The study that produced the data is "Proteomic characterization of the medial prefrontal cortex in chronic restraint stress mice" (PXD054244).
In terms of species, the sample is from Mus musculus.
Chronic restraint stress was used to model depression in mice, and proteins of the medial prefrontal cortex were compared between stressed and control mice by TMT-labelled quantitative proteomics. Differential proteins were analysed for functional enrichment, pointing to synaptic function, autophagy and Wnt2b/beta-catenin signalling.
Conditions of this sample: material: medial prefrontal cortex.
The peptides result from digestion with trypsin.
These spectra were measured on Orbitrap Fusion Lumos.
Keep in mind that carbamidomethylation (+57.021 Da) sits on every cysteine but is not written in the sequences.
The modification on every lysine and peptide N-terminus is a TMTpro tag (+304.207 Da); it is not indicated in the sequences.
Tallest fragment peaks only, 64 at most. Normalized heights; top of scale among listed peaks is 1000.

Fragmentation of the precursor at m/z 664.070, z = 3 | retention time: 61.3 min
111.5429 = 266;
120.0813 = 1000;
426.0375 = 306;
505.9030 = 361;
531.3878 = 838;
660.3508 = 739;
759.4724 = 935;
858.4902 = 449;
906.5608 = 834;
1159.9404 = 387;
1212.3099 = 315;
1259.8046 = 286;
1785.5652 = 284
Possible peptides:
1. LLPMFIIVVPGMISR | good, 90%
Mods: only the fixed ones | Chemical formula: C88[13C]7H161N19[15N]2O20S2 | Bond coverage: 5 of 14 | Protein match: Sodium/myo-inositol cotransporter (Slc5a3, Q9JKZ2) | Observed mass: 1989.188 Da
Peak identities: 120.0813 -> imm(F), 531.3878 -> b2, 660.3508 -> y6, 759.4724 -> b4, 858.4902 -> y8, 906.5608 -> b5